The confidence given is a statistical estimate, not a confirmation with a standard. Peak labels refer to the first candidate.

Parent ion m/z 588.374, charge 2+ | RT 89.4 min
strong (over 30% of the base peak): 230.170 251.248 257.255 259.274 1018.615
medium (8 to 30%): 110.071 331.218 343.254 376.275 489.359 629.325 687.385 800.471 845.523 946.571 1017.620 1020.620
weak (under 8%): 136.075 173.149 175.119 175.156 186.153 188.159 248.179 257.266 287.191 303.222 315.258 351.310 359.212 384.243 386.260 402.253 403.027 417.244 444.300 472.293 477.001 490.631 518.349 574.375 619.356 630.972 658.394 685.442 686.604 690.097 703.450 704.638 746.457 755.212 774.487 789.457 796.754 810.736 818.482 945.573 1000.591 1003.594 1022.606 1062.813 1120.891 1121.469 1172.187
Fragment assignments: 376.275 = y1 +K[+229.1629], 489.359 = y2 +L, 703.450 = y4 +DV, 774.487 = y5 +A, 845.523 = y6 +A, 331.218 = b1 +[+229.1629]-T, 402.253 = b2 +A, 687.385 = b5 +ADV, 800.471 = b6 +L, 685.442 = y4-H2O, 384.243 = b2-H2O, 303.222 = a1, 230.170 = cleaved tag
Call: [+229.1629]-TAADVLK[+229.1629]
Confidence in the match: fairly confident
Molecular formula: C47[13C]8H96N10[15N]2O15; Monoisotopic mass: 1174.7327 Da; Intensity explained: 23%; Bonds covered: 5 of 6; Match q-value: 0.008; Protein: Collagen, type VI, alpha (MGAL_10B022863, A0A8B6H779); Position in protein: 6347-6353; Species: Mytilus galloprovincialis; Observed mass: 1174.733 Da

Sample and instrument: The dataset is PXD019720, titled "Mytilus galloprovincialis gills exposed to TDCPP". Organism of origin: Mytilus galloprovincialis. Recorded for this sample: run type: fraction series; material: gills; mixed conditions: control, solvent control (acetone) and TDCPP 10 µg/L at 7 and 28 days; extract: high pH reversed-phase peptide fraction; fraction: fraction 5. The proteins were cleaved with trypsin. Tandem mass spectra were obtained on LTQ Orbitrap Elite.